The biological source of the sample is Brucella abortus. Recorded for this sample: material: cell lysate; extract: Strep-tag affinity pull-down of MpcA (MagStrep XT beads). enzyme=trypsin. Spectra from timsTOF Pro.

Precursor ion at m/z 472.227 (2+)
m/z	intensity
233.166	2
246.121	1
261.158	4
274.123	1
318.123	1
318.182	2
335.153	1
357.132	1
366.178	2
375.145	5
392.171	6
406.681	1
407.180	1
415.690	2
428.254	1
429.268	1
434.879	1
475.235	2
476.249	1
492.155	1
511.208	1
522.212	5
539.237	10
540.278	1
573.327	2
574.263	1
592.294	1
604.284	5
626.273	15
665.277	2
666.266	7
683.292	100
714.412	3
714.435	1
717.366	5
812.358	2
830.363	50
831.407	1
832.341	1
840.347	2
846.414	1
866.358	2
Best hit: IFGSFGC[Carbamidomethyl]R
Est. probability: 0.99
Not ruled out: nothing close
Mods: carbamidomethylation on C7
Calculated monoisotopic mass: 942.4382 Da
Share of listed intensity explained: 84%
Bond coverage: 6 of 7
Protein: Alcohol dehydrogenase, zinc-containing (BruAb1_0864, Q57DQ4)
Residues: 285-292
Taxon: Brucella abortus
Neutral mass: 942.439 Da
Residues the ladder does not order: C7-R8
Assignments: y2 +C[Carbamidomethyl]R (335.15); y3 +G (392.17); y4 +F (539.24); y5 +S (626.27); y6 +G (683.29); y7 +F (830.36); y7 2+ (415.69); b2 +IF (261.16); b3 +G (318.18); y2-NH3 (318.12); y3-NH3 (375.15); y4-NH3 (522.21); y6-H2O (665.28); y6-NH3 (666.27); y7-H2O (812.36); y7-H2O 2+ (406.68); a2 (233.17)